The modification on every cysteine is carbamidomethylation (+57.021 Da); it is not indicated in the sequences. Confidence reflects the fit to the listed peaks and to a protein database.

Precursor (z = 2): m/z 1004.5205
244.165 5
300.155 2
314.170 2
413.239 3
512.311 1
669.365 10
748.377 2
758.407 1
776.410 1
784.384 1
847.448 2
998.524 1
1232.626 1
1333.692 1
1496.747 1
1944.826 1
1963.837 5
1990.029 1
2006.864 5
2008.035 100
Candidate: IAEVVYTAYTLDGPRDPK (99%)
Mass error: -2.4 ppm | Matched intensity: 90% | Bonds covered: 10 of 17 | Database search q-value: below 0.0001 | Observed mass: 2007.026 Da | Order not shown by the fragments: I1-E3, T10-L11, G13-D16, P17-K18
What each peak is: 244.165 (y2), 300.155 (int. AEV), 314.170 (b3), 413.239 (b4), 512.311 (b5), 669.365 (y6), 758.407 (b7-H2O), 776.410 (b7), 784.384 (y7), 847.448 (b8), 998.524 (y9), 1232.626 (y11), 1333.692 (y12), 1496.747 (y13), 2008.035 (prec)

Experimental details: In terms of species, the sample is from Caulobacter vibrioides NA1000. The digest was prepared with trypsin. Recorded on timsTOF Pro.